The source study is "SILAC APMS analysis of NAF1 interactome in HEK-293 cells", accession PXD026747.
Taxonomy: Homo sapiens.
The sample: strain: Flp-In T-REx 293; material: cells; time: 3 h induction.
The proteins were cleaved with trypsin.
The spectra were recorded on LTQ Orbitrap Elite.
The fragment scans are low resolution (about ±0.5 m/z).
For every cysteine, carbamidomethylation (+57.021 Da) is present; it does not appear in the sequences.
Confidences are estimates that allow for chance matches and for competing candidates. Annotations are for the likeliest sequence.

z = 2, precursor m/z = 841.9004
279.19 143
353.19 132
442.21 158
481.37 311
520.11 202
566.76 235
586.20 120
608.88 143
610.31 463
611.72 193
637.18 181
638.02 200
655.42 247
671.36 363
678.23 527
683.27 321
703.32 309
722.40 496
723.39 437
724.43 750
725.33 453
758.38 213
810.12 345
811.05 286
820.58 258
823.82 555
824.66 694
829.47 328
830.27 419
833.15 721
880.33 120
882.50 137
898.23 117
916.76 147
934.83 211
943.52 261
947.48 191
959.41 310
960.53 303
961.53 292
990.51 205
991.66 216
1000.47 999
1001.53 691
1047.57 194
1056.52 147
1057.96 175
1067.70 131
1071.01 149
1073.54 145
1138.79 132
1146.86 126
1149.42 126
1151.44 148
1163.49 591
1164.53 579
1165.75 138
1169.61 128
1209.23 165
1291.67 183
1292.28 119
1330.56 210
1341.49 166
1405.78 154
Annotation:
279.19,b(2)
353.19,y(3)
481.37,y(4)
520.11,b(4)
610.31,y(5)
655.42,a(5)
683.27,b(5)
703.32,y(11) 2+
724.43,y(6)
725.33,y(6) isotope
833.15,parent-H2O 2+
959.41,b(7)
1000.47,y(8)
1001.53,y(8) isotope
1056.52,b(8)-NH3
1073.54,b(8)
1163.49,y(9)
1291.67,y(10)
1330.56,b(10)
Candidate: MFLQYYLNEQGDR(+6.02) [very strong, 99%]
Modifications: a heavy SILAC label on R13
Chemical formula: C69[13C]6H109N19O23S
Precursor error: -0.2 ppm
Explained intensity: 40%
Bond coverage: 8 of 12
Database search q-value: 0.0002
From protein: H/ACA ribonucleoprotein complex subunit 3 (NOP10, Q9NPE3)
Observed mass: 1681.786 Da